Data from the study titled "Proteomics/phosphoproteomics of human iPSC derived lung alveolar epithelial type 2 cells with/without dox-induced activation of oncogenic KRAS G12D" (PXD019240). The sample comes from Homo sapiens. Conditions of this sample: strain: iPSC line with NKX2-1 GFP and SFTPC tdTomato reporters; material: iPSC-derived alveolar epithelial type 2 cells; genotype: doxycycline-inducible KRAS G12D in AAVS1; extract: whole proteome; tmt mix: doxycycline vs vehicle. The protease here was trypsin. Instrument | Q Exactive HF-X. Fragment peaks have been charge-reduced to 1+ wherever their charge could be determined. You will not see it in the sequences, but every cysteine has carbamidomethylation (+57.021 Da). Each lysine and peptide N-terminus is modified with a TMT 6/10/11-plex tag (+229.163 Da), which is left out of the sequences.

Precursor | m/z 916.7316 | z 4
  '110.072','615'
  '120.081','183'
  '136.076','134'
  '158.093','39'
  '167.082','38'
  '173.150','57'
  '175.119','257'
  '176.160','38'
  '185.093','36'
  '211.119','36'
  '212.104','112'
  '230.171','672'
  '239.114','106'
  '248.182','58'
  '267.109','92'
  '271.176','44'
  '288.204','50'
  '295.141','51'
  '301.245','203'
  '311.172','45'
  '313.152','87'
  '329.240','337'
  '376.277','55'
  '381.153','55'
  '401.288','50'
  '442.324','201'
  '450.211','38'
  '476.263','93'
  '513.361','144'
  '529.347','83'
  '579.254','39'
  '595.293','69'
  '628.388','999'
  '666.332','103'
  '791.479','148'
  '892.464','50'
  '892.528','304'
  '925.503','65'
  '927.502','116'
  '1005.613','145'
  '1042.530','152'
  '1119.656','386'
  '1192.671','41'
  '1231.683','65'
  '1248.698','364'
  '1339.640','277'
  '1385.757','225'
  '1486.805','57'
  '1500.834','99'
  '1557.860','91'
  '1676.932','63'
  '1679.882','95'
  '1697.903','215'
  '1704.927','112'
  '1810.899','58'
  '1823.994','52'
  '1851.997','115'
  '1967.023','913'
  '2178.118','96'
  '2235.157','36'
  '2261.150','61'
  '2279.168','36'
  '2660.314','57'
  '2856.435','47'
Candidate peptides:
- VLADPSDDTKGFFDPNTHENLTYVQLLR, probability 0.99
Mods: only the fixed ones
Calculated monoisotopic mass: 3662.8986 Da
Explained intensity: 89%
Bonds covered: 22 of 27
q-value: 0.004
Source protein: Epiplakin (EPPK1, P58107)
Organism: Homo sapiens
Measured neutral mass: 3662.897 Da
Order taken from the database: P5-D7, T9-K10, P15-N16, Y23-V24
Explained peaks: y1 = 175.119, y2 = 288.204, y3 = 401.288, y4 = 529.347, y6 = 791.479, y7 = 892.528, y8 = 1005.613, y9 = 1119.656, y10 = 1248.698, y11 = 1385.757, y12 = 1486.805, y14 = 1697.903, b1 = 329.240, b2 = 442.324, b3 = 513.361, b4 = 628.388, b7 = 927.502, b8 = 1042.530, b10 = 1500.834, b11 = 1557.860, b12 = 1704.927, b13 = 1851.997, b14 = 1967.023, b16 = 2178.118, b17 = 2279.168, y1-NH3 = 158.093, y2-NH3 = 271.176, y10-NH3 = 1231.683, y14-H2O = 1679.882, b17-H2O = 2261.150, b22-NH3 = 2856.435, a1 = 301.245, a12 = 1676.932, a13 = 1823.994, int. PS-H2O = 167.082, int. PS = 185.093, int. TH-CO = 211.119, int. PN = 212.104, int. TH = 239.114, int. HE = 267.109, int. PNT-H2O = 295.141, int. PNT = 313.152, int. HEN = 381.153, int. PNTH = 450.211, int. PNTHE = 579.254, imm H = 110.072, imm F = 120.081, imm Y = 136.076, whole tag = 230.171